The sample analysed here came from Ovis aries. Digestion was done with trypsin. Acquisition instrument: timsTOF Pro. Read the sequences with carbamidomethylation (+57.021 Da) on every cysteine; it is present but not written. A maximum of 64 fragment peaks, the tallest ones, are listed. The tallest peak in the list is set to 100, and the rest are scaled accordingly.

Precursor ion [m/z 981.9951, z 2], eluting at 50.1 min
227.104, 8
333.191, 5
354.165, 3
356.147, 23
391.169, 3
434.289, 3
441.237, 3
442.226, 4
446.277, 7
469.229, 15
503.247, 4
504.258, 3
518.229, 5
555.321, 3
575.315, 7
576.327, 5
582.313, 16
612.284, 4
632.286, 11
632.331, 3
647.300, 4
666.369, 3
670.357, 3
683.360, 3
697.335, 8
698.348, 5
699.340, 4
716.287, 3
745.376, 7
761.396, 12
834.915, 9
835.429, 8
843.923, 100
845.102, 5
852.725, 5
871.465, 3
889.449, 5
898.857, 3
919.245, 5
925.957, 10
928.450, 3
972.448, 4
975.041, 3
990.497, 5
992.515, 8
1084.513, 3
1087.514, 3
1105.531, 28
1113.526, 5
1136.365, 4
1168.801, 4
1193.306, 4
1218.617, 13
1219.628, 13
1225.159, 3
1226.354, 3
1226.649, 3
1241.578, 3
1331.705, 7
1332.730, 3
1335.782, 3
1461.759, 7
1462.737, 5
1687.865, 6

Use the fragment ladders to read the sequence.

With a charge of 2+, the precursor at m/z 981.9951 amounts to 1961.976 Da as a neutral molecule.

y ions: C-terminus first, starting mass water plus a proton (19.018):
y2 333.191: +314.173 = a gap consistent with K + W
y3 446.277: +113.086 = L/I
y4 575.315: +129.038 = E
y5 761.396: +186.081 = W
y6 889.449: +128.053 = Q
y7 990.497: +101.048 = T
y8 1105.531: +115.034 = D
y9 1218.617: +113.086 = L/I
y10 1331.705: +113.088 = L/I
From the last y ion to the intact peptide (MH+): 631.28 = a gap, not read here

Beginning at a proton (1.007), read the b ions from the N-terminus:
b 503.247: +502.240 = a gap, not read here
b 632.286: +129.039 = E
b 745.376: +113.090 = L/I

Result: <gap 502.240>ELLDTQWEL<gap 314.173>, incomplete where a mass is shown. L is written for L/I.

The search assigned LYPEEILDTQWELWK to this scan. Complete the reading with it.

LYPE accounts for the 502.240 gap (calc. 502.243).
WK accounts for the 314.173 gap (calc. 314.174).
Its calculated mass is 1961.977 Da, and the precursor gives 1961.976.

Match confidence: 99%
Peak identities: y13++ (843.923) | y8 (1105.531) | PEE internal (356.147) | PEEIL internal (582.313) | PEEI internal (469.229) | y9 isotope (1219.628) | y9 (1218.617) | y5 (761.396) | b5 (632.286) | y13-H2O++ (834.915) | PE internal (227.104) | PEEILD internal (697.335) | y4 (575.315) | y10 (1331.705) | y3 (446.277) | b6 (745.376) | y7 (990.497) | y6 (889.449) | y2 (333.191) | b4 (503.247) | y8-H2O (1087.514)